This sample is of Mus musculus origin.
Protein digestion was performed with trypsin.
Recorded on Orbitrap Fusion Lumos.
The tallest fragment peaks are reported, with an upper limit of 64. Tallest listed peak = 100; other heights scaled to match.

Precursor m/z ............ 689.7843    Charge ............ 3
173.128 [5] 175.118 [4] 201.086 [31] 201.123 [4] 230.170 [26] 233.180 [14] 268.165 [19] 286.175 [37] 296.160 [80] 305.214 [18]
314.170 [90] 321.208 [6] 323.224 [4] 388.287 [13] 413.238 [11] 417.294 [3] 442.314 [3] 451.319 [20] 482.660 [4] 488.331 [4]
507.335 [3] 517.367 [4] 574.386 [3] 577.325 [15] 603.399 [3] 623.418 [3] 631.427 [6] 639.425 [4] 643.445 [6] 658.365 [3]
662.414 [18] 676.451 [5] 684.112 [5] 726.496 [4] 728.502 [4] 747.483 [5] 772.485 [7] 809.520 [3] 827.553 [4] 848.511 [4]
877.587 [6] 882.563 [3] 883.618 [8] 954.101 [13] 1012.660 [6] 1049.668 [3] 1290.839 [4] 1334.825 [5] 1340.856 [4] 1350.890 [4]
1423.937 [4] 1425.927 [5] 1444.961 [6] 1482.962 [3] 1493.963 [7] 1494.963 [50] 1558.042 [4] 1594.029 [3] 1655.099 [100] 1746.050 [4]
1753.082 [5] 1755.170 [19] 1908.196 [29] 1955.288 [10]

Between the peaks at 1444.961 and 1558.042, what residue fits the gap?
Gap of 113.081 observed, consistent with residue mass 113.084 for leucine or isoleucine (L/I).

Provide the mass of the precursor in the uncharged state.
The m/z less the proton mass (1.00728), all multiplied by 3, is 2066.331 Da.

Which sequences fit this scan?
1. (ac)-ASLVPLK(tmtpro)EK(tmtpro)K(tmtpro) | 0.99

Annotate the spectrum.
y1 +K(tmtpro) = 451.319, y2 +K(tmtpro) = 883.618, y2 2+ = 442.314, y3 +E = 1012.660, y4 +K(tmtpro) = 1444.961, y5 +L = 1558.042, y6 +P = 1655.099, y7 2+ +V = 877.587, b2 +(ac)-AS = 201.086, b3 +L = 314.170, b4 +V = 413.238, b3-H2O = 296.160, a3 = 286.175, precursor-NH3 3+ = 684.112, internal-SL-CO = 173.128, internal-SL = 201.123, internal-PLK(tmtpro) = 643.445, internal-PLK(tmtpro)E = 772.485, tag ion = 305.214

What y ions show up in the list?
y1, y2, y3, y4, y5, y6 and y7.

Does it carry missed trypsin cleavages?
2, namely after K7 and K9.

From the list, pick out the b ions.
b2, b3 and b4.

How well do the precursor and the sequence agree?
The calculated value is m/z 689.7834, and the resulting error is +1.2 ppm.